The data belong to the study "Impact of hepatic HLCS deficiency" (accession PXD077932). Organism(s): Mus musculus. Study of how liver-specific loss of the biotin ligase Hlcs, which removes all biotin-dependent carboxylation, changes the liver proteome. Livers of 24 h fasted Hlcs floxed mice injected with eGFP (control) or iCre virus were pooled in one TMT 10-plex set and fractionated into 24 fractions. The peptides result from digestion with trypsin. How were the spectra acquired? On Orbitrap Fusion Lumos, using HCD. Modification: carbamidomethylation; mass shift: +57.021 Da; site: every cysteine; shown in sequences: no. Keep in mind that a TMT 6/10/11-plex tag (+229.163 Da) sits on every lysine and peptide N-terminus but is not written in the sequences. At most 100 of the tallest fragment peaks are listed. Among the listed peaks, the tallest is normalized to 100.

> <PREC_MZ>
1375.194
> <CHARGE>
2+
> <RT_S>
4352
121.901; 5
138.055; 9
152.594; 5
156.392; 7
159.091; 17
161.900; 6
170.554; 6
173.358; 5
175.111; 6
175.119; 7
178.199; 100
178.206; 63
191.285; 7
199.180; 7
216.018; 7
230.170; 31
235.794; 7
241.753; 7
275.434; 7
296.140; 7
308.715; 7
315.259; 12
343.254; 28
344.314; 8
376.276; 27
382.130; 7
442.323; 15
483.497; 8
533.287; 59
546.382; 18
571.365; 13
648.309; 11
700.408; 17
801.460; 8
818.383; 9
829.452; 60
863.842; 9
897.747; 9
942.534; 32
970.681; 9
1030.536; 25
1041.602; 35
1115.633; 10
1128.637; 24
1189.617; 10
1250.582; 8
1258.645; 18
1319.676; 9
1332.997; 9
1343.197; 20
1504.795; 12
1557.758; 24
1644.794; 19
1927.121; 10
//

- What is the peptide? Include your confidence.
    LVEEEIVSPSDLDLVM(ox)SDGLGMR	99%

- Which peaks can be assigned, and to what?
  y1+ 175.119 | intact tag 230.170 | a1+ 315.259 | b1+ 343.254 | b2+ 442.323 | y5+ 533.287 | b3+ 571.365 | y6+ 648.309 | b4+ 700.408 | a5+ 801.460 | y8-CH4SO+ 818.383 | b5+ 829.452 | b6+ 942.534 | y10-CH4SO+ 1030.536 | b7+ 1041.602 | b8+ 1128.637 | y12-CH4SO+ 1258.645 | precursor-CH4SO++ 1343.197 | y15-CH4SO+ 1557.758 | y16-CH4SO+ 1644.794

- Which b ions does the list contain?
  b1, b2, b3, b4, b5, b6, b7 and b8.

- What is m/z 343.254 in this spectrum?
  The m/z 343.254 peak is b1+, meaning the first residue (L), charge 1+.